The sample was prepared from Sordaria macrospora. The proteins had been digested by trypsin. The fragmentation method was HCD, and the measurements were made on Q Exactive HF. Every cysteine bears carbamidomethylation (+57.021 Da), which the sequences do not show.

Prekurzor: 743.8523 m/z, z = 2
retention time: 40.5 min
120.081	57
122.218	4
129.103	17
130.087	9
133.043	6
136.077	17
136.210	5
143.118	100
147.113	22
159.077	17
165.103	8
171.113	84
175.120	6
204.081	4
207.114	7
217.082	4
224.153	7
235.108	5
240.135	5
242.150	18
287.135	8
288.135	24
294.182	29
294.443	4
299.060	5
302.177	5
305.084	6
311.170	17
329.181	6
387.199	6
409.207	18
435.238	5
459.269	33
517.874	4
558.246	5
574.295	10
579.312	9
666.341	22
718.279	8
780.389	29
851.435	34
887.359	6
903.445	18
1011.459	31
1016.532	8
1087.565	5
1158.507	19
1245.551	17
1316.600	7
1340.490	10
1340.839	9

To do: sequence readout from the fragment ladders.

Taking the precursor at m/z 743.8523 with its charge of 2+, we get a neutral mass of 1485.690 Da.

y ladder (C-terminus first), start = water + proton (19.018):
y1 147.113: +128.095 = K
y2 294.182: +147.069 = F
y3 409.207: +115.025 = D
y5 579.312: +170.105 = a gap consistent with A + V, or G + L/I
y6 666.341: +87.029 = S
y7 780.389: +114.048 = N
y8 851.435: +71.046 = A
y9 1011.459: +160.024 = C(+57.02)
y11 1245.551: +234.092 = a gap consistent with A + Y, or F + S, or H + P
y12 1316.600: +71.049 = A
Delta (MH+ - last y): 170.10 = a gap consistent with A + V, or G + L/I

b ladder from the N-terminus, baseline proton = 1.007:
b2 171.113: +170.106 = a gap consistent with A + V, or G + L/I
b3 242.150: +71.037 = A
b4 329.181: +87.031 = S

Given the precursor mass, the b ion at 329.181 and the y ion at 1011.459 break bonds that are 147.06 apart: F

Reading, N- to C-terminus: {170.106}ASFCANS{170.105}DFK (unresolved stretches are given as masses).

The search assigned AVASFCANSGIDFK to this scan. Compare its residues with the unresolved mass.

170.106 Da is AV, whose residues add up to 170.106.
170.105 Da is GI, whose residues add up to 170.106.
Total: 1485.692 Da calculated, 1485.690 Da from the precursor.

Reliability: very strong
Interpreted peaks: 147.113 (y1), 294.182 (y2), 409.207 (y3), 579.312 (y5), 666.341 (y6), 780.389 (y7), 851.435 (y8), 1011.459 (y9), 1158.507 (y10), 1245.551 (y11), 1316.600 (y12), 171.113 (b2), 242.150 (b3), 329.181 (b4), 129.103 (y1-H2O), 130.087 (y1-NH3), 311.170 (b4-H2O), 143.118 (a2), 159.077 (internal-AS), 207.114 (internal-SF-CO), 235.108 (internal-SF), 120.081 (F immonium), 133.043 (C(cam) immonium)